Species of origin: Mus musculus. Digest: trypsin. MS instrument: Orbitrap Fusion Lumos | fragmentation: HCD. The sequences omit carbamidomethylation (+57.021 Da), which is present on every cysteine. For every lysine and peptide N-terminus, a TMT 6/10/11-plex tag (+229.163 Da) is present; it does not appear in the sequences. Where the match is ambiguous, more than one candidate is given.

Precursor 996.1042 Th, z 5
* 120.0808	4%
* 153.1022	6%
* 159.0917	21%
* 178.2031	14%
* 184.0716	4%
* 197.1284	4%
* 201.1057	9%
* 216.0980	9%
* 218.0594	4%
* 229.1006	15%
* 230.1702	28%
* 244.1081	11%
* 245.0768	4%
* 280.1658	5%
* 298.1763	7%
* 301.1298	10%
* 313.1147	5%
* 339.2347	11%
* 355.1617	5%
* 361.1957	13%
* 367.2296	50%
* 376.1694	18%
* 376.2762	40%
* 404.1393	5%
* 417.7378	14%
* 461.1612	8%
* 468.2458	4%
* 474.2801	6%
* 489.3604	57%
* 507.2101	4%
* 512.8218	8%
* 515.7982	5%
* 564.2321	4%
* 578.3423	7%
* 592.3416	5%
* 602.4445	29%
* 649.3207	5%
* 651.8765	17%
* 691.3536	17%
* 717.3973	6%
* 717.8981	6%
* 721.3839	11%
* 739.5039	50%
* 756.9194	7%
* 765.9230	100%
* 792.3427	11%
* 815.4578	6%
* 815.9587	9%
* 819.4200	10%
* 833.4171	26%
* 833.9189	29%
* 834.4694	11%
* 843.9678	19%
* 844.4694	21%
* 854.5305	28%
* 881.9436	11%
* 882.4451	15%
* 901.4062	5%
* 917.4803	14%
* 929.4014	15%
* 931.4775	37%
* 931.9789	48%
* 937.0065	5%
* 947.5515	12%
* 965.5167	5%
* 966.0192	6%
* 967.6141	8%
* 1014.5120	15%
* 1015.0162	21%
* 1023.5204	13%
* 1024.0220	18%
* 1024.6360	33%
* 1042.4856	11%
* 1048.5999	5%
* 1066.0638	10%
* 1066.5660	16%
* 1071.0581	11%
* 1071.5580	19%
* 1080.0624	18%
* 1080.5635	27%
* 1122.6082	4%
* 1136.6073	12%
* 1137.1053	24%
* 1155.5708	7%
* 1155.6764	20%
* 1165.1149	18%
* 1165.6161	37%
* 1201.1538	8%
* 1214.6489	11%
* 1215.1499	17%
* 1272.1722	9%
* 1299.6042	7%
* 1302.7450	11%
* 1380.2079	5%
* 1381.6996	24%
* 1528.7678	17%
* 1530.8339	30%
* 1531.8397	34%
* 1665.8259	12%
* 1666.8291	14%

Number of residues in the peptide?
40 amino acid residues.

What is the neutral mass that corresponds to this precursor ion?
4975.485 Da. Working: subtract the proton mass 1.00728 from the m/z, then multiply by 5.

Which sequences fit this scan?
- HPQELLTSMDFHPVPSIIGVNTDECGWGVPMFMGLDHIIK	99%

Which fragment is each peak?
376.2762: y1 +K; 489.3604: y2 +I; 602.4445: y3 +I; 739.5039: y4 +H; 854.5305: y5 +D; 967.6141: y6 +L; 1024.6360: y7 +G; 512.8218: y7^2; 1155.6764: y8 +M; 578.3423: y8^2; 1302.7450: y9 +F; 651.8765: y9^2; 717.3973: y10^2 +M; 1530.8339: y11 +P; 765.9230: y11^2; 815.4578: y12^2 +V; 843.9678: y13^2 +G; 937.0065: y14^2 +W; 965.5167: y15^2 +G; 367.2296: b1 +H; 592.3416: b3 +PQ; 721.3839: b4 +E; 361.1957: b4^2; 834.4694: b5 +L; 417.7378: b5^2; 947.5515: b6 +L; 474.2801: b6^2; 1048.5999: b7 +T; 1381.6996: b10 +SMD; 691.3536: b10^2; 1528.7678: b11 +F; 1665.8259: b12 +H; 833.4171: b12^2; 881.9436: b13^2 +P; 931.4775: b14^2 +V; 1023.5204: b16^2 +PS; 1080.0624: b17^2 +I; 1136.6073: b18^2 +I; 1165.1149: b19^2 +G; 1214.6489: b20^2 +V; 756.9194: y11-H2O^2; 515.7982: b7-H2O^2; 1014.5120: b16-H2O^2; 1015.0162: b16-NH3^2; 1071.0581: b17-H2O^2; 1071.5580: b17-NH3^2; 339.2347: a1; 197.1284: PV internal; 201.1057: PM-CO internal; 216.0980: NT internal; 218.0594: CG internal; 229.1006: PM internal; 244.1081: GW internal; 245.0768: DE internal; 280.1658: PSI-H2O internal; 298.1763: PSI internal; 301.1298: GWG internal; 355.1617: PQE internal; 376.1694: PMF internal; 404.1393: CGW internal; 461.1612: CGWG internal; 468.2458: PQEL internal; 507.2101: PMFM internal; 564.2321: PMFMG internal; 120.0808: Imm-F; 159.0917: Imm-W; 230.1702: cleaved tag; 717.8981: y10^2 isotope; 815.9587: y12^2 isotope; 833.9189: b12^2 isotope; 844.4694: y13^2 isotope; 882.4451: b13^2 isotope; 931.9789: b14^2 isotope; 966.0192: y15^2 isotope; 1024.0220: b16^2 isotope; 1080.5635: b17^2 isotope; 1137.1053: b18^2 isotope; 1165.6161: b19^2 isotope; 1215.1499: b20^2 isotope; 1531.8397: y11 isotope; 1666.8291: b12 isotope